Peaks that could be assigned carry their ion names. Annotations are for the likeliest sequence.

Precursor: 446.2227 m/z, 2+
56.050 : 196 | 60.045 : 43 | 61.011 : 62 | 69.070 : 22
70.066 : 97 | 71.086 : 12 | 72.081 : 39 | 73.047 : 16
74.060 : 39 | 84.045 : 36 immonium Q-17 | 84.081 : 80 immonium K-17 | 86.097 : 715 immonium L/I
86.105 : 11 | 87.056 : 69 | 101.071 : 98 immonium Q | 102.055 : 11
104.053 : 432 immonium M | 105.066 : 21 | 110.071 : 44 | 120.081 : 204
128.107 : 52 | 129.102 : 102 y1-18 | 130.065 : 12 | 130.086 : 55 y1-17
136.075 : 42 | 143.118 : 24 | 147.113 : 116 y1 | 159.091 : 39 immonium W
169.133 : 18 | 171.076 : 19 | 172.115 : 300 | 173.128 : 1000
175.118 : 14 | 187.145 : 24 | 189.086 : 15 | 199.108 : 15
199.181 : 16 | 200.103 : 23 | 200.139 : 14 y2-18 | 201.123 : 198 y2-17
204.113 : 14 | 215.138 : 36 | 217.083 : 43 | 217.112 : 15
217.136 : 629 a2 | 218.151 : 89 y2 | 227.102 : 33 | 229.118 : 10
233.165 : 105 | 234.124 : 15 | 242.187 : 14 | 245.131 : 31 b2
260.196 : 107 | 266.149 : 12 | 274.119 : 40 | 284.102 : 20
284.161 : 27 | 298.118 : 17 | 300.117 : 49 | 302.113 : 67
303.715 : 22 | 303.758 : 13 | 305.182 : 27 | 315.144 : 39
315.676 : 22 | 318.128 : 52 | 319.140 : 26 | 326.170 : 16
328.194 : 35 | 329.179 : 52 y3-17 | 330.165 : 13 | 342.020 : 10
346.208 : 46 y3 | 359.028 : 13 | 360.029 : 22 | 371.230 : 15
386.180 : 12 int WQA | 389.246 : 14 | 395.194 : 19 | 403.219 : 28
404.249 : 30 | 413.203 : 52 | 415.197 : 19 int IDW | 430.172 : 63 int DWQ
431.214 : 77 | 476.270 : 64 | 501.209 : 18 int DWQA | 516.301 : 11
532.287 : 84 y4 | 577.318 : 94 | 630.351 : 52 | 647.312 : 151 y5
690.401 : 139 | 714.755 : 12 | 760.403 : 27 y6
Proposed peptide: MIDWQAK (secure)
Modified residues: none; Elemental formula: C40H62N10O11S; Theoretical neutral mass: 890.4320 Da; Precursor mass error: -1.3 ppm; Explained intensity: 44%; Backbone bonds with an ion: 6 of 6; Taxon: Fructobacillus tropaeoli; Observed mass: 890.431 Da; Residues the ladder does not order: none

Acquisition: The sample analysed here came from Fructobacillus tropaeoli. Cell-free extract separated by SEC (Superdex 200) with ICP-MS detection of Se; main peak collected, reduced (DTT), alkylated (iodoacetamide), trypsin digested on filter; nanoLC C18 90 min gradient, Q Exactive HF MS/MS. Recorded for this sample: strain: CRL 2034; material: cell-free extract; medium: MRSf; time: 24 h growth; extract: size-exclusion chromatography selenium peak fraction, trypsin digest. Enzymatic digestion was performed using trypsin. MS2 spectra: HCD, acquired on Q Exactive HF.